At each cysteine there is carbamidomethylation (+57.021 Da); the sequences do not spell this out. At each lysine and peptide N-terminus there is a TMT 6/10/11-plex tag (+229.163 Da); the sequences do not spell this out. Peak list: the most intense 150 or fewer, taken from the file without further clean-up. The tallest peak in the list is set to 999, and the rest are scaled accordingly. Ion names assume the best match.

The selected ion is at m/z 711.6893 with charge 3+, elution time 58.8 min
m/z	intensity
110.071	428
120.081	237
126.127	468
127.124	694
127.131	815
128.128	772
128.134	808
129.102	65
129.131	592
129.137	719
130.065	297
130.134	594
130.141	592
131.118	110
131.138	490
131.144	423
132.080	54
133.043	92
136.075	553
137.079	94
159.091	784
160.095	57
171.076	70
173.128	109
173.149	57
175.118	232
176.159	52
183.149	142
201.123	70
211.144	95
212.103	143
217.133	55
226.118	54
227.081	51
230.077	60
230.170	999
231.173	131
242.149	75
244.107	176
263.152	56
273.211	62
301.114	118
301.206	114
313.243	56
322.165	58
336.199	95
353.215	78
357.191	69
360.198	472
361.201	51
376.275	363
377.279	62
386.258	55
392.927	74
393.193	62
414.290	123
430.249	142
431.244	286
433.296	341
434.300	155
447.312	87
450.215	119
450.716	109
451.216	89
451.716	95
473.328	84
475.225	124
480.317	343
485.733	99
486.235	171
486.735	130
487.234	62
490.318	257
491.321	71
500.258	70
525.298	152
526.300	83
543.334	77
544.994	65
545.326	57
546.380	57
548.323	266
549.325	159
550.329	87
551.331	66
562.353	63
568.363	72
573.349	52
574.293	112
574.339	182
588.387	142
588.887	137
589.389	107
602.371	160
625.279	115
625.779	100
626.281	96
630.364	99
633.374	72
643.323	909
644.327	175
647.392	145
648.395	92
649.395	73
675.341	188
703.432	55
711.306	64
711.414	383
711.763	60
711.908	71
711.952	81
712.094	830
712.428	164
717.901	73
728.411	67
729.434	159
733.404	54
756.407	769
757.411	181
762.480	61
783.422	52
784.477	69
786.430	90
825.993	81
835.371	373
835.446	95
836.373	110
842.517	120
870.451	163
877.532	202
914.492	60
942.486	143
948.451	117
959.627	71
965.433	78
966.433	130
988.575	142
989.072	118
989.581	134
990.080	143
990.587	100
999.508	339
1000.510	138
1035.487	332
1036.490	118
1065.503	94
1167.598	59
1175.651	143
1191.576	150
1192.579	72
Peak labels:
cleaved tag 230.170
b4 643.323
tag reporter 127.131
tag reporter 128.134
Imm-W 159.091
tag reporter 128.128
b5 756.407
tag reporter 129.137
tag reporter 127.124
tag reporter 130.134
tag reporter 129.131
tag reporter 130.141
tag reporter 131.138
y3 360.198
tag reporter 126.127
tag reporter 131.144
y7 835.371
b7 999.508
y9 1035.487
b2 431.244
y1 175.118
y6 675.341
b5 13C 757.411
b4 13C 644.327
y11 1191.576
b6 942.486
b7 13C 1000.510
cleaved tag 13C 231.173
y4 475.225
y9 13C 1036.490
internal DGQ 301.114
y8 948.451
y5 574.293
y7 13C 836.373
Imm-C(cam) 133.043
y11 13C 1192.579
internal LWG 357.191
a5 728.411
a6 914.492
b9-H2O 1167.598
Imm-W 13C 160.095
y3 13C 361.201
Peptide candidates:
1. SNPDLWGVSLCTVDGQR: 0.99
Mods: only the fixed ones
Precursor error: -2.9 ppm
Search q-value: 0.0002
Protein match: Glutaminase liver isoform, mitochondrial (Gls2, Q571F8)
Location: 189-205
Observed mass: 2132.046 Da
Probably mixed in: AELSVIFADKPEK [z=3] - y1 376.275, b2 430.249, b3 543.334, y3 602.371, b4 630.364, b5 729.434, b6 842.517, y4 959.627, b7 989.581, b9 1175.651

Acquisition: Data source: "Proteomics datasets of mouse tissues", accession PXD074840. The sample under study is from Mus musculus. Recorded for this sample: strain: C57BL/6N; sex: male and female mixed in TMT set. The digestion used trypsin. The mass spectrometer used was Orbitrap Exploris 240, with HCD as the fragmentation method.